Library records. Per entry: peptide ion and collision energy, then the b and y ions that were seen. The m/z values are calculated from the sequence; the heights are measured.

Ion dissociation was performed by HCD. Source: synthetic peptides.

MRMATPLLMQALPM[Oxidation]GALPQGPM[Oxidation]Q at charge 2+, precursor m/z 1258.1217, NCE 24
147.076	1	y1
288.149	1	b2
391.165	9	y3
448.186	17	y4
490.226	3	b4
576.245	1	y5
591.274	10	b5
673.297	100	y6
786.381	12	y7
801.405	4	b14(2+)
801.411	4	b7
914.495	9	b8
921.977	1	b17(2+)
1034.532	2	b19(2+)
1045.536	7	b9
1158.528	59	y11
1173.594	5	b10
1185.087	8	b22(2+)
1244.631	8	b11
1271.612	9	y12
1342.649	3	y13
1357.715	70	b12
1470.708	4	y14
1601.748	5	y15
1601.803	5	b14
1714.833	1	y16
1729.862	7	b16
1842.946	52	b17
1924.969	3	y18

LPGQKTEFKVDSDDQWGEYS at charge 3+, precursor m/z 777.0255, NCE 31
106.050	15	y1
211.144	9	b2
268.166	3	b3
269.113	100	y2
396.224	10	b4
398.156	2	y3
455.177	2	y4
515.290	3	b9(2+)
524.319	9	b5
564.824	4	b10(2+)
622.338	5	b11(2+)
625.367	3	b6
641.257	2	y5
665.854	2	b12(2+)
723.367	6	b13(2+)
754.409	7	b7
780.881	15	b14(2+)
844.910	36	b15(2+)
901.478	10	b8
937.950	14	b16(2+)
966.460	20	b17(2+)
1029.573	5	b9
1030.982	30	b18(2+)
1128.641	4	b10
1243.668	3	b11
1445.727	1	b13
1560.754	2	b14

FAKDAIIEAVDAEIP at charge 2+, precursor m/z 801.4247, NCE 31
116.071	100	y1
219.113	5	b2
229.155	34	y2
347.208	4	b3
380.224	4	b7(2+)
444.745	31	b8(2+)
462.235	9	b4
480.263	61	b9(2+)
529.798	18	b10(2+)
533.272	17	b5
587.311	64	b11(2+)
622.830	12	b12(2+)
646.356	61	b6
687.351	5	b13(2+)
759.440	44	b7
888.483	39	b8
959.520	57	b9
1058.588	33	b10
1173.615	25	b11
1244.652	22	b12
1373.695	72	b13
1486.779	9	b14

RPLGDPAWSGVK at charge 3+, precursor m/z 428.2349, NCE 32
147.113	13	y1
246.181	4	y2
254.161	8	b2
270.150	4	b5(2+)
288.661	1	y5(2+)
303.203	10	y3
318.677	5	b6(2+)
354.195	1	b7(2+)
367.245	7	b3
372.706	13	y7(2+)
390.235	25	y4
424.267	12	b4
447.235	1	b8(2+)
458.730	1	y9(2+)
539.294	100	b5
576.314	40	y5
636.346	9	b6
647.351	16	y6
707.383	13	b7
744.404	7	y7
916.452	1	y9
1037.516	1	b10

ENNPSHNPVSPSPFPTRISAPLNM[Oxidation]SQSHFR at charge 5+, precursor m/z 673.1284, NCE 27
175.119	12	y1
244.093	30	b2
322.187	9	y2
358.136	11	b3
397.165	17	b7(2+)
445.691	29	b8(2+)
454.706	7	y7(2+)
495.225	13	b9(2+)
511.727	14	y8(2+)
546.278	17	y4
616.796	32	y10(2+)
619.984	18	y16(3+)
652.314	14	y11(2+)
674.337	51	y5
701.358	100	y18(3+)
730.369	57	y19(3+)
752.372	21	y13(2+)
761.369	19	y6
762.720	60	y20(3+)
791.730	94	y21(3+)
793.322	29	b7
929.473	46	y16(2+)
989.444	9	b9
1051.534	40	y18(2+)
1095.050	12	y19(2+)

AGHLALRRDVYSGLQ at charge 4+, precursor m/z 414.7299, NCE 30
129.066	4	b2
147.076	26	y1
260.160	1	y2
266.125	7	b3
330.858	5	b9(3+)
363.881	2	b10(3+)
379.209	2	b4
418.235	6	b11(3+)
447.246	14	b12(3+)
450.246	1	b5
466.253	23	b13(3+)
495.783	17	b9(2+)
503.948	3	b14(3+)
509.951	4	y13(3+)
545.317	5	b10(2+)
563.330	1	b6
626.849	8	b11(2+)
670.365	12	b12(2+)
698.876	100	b13(2+)
755.418	3	b14(2+)